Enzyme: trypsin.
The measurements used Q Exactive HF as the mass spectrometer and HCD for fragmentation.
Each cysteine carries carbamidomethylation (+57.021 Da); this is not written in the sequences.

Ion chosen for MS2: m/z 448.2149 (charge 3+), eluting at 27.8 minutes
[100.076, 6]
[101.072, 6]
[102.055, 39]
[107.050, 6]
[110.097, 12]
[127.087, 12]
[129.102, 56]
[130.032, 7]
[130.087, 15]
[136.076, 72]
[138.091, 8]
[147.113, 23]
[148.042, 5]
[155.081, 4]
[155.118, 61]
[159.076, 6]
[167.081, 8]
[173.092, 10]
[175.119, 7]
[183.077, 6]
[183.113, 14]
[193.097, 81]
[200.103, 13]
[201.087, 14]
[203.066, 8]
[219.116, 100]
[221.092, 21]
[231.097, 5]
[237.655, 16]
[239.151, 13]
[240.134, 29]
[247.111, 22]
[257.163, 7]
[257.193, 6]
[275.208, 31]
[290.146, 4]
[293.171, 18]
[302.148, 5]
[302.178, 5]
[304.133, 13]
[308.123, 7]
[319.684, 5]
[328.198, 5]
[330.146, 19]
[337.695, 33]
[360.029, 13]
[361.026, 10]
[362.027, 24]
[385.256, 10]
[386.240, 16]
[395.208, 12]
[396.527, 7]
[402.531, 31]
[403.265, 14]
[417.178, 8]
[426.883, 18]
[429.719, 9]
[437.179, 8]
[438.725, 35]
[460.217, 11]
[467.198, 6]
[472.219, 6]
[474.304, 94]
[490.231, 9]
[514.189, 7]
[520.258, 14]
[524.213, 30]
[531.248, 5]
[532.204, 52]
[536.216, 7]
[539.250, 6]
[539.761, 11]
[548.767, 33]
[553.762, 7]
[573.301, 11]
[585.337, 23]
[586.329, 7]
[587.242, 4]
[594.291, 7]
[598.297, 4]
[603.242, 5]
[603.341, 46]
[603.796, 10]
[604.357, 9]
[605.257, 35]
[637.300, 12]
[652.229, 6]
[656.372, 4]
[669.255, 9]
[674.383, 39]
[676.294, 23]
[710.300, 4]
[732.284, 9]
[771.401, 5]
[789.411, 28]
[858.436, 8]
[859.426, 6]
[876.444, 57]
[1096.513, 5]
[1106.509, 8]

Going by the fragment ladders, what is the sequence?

The precursor, m/z 448.2149 with charge state 3+, has neutral mass 1341.623 Da.

y ladder (C-terminus first), start = water + proton (19.018):
y1 147.113: +128.095 = K
y2 275.208: +128.095 = K
y3 403.265: +128.057 = Q
y4 474.304: +71.039 = A
y5 603.341: +129.037 = E
y6 674.383: +71.042 = A
y7 789.411: +115.028 = D
y8 876.444: +87.033 = S
What is left from the last y ion to MH+: 466.19 = a gap that this step does not resolve

b ions, from the N-terminus, starting at a proton (1.007):
b2 247.111: +246.104 = possibly M(+15.99) + V (order not shown)
b3 304.133: +57.022 = G
b4 467.198: +163.065 = Y
b6 669.255: +202.057 = possibly D + S (order not shown)

These singly charged ions give only part of the sequence: [246.104]GYSDAEAQKK.

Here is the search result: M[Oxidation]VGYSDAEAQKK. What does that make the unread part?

The gap of 246.104 is M[Oxidation]V, calculated 246.104.
Peptide mass: 1341.623 Da (calculated).

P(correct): 99%
Peak annotations:
y1 +K	147.113
y2 +K	275.208
y3 +Q	403.265
y4 +A	474.304
y4 2+	237.655
y5 +E	603.341
y5 2+	302.178
y6 +A	674.383
y6 2+	337.695
y7 +D	789.411
y7 2+	395.208
y8 +S	876.444
y8 2+	438.725
y9 2+ +Y	520.258
y10 2+ +G	548.767
y11 2+ +V	598.297
b2 +M[Oxidation]V	247.111
b3 +G	304.133
b4 +Y	467.198
b6 +SD	669.255
y1-H2O	129.102
y1-NH3	130.087
y3-H2O	385.256
y3-NH3	386.240
y5-H2O	585.337
y5-H2O 2+	293.171
y6-H2O	656.372
y7-H2O	771.401
y8-H2O	858.436
y8-H2O 2+	429.719
y10-H2O 2+	539.761
b2-CH4SO	183.113
b3-CH4SO	240.134
b5-CH4SO	490.231
b5-H2O	536.216
b6-CH4SO	605.257
b7-CH4SO	676.294
a2	219.116
precursor-CH4SO 3+	426.883
AE-CO internal	173.092
AE-H2O internal	183.077
GY-CO internal	193.097
AQ internal	200.103
AE internal	201.087
SD internal	203.066
GY internal	221.092
QK internal	257.163
GYS internal	308.123
AQK internal	328.198
imm(Q)	101.072
imm(E)	102.055
imm(Y)	136.076